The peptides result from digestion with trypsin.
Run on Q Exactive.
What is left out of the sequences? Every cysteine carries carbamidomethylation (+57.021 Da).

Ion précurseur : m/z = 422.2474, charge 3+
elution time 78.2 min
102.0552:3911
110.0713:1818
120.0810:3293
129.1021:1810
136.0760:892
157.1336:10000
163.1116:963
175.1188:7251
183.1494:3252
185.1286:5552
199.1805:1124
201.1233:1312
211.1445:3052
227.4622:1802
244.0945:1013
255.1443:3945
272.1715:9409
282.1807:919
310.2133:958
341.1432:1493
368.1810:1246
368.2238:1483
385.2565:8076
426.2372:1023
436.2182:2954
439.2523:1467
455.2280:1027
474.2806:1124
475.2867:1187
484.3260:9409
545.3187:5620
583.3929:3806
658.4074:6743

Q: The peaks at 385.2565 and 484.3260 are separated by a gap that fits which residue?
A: Delta = 99.0695; match: valine (V) (residue mass 99.0684).

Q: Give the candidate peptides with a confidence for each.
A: ENPLVEVVLPR (confidence 99%)

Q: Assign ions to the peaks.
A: {"175.1188": "y1+", "272.1715": "y2+", "385.2565": "y3+", "484.3260": "y4+", "583.3929": "y5+", "244.0945": "b2+", "341.1432": "b3+", "255.1443": "y2-NH3+", "436.2182": "b4-H2O+", "102.0552": "a1+", "183.1494": "int(PL-CO)", "211.1445": "int(PL)", "310.2133": "int(PLV)", "439.2523": "int(PLVE)"}

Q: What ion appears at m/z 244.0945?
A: The m/z 244.0945 peak is b2+, meaning the first 2 residues (EN), charge 1+.